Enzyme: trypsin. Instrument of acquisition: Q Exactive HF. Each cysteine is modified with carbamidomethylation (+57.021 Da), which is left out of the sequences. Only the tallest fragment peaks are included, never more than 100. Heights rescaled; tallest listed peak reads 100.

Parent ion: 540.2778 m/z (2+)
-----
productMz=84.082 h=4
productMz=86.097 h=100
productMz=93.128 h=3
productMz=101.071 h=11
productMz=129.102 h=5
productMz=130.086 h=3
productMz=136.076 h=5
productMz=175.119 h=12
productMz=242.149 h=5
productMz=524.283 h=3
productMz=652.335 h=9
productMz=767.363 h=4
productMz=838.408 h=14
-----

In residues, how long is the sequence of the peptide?
Residues: 10.

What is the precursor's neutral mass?
The value is 1078.541 Da, the product of (m/z − 1.00728) and 2.

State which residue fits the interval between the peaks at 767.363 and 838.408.
The gap equals 71.045 and corresponds to alanine (A), which has a residue mass of 71.037.

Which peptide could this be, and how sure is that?
GAIADQSVYR [high]

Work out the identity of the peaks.
86.10 is immonium L/I, 101.07 is a2+, 136.08 is immonium Y, 175.12 is y1+, 242.15 is b3+, 524.28 is y4+, 652.34 is y5+, 767.36 is y6+, 838.41 is y7+

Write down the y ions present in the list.
y1, y4, y5, y6 and y7.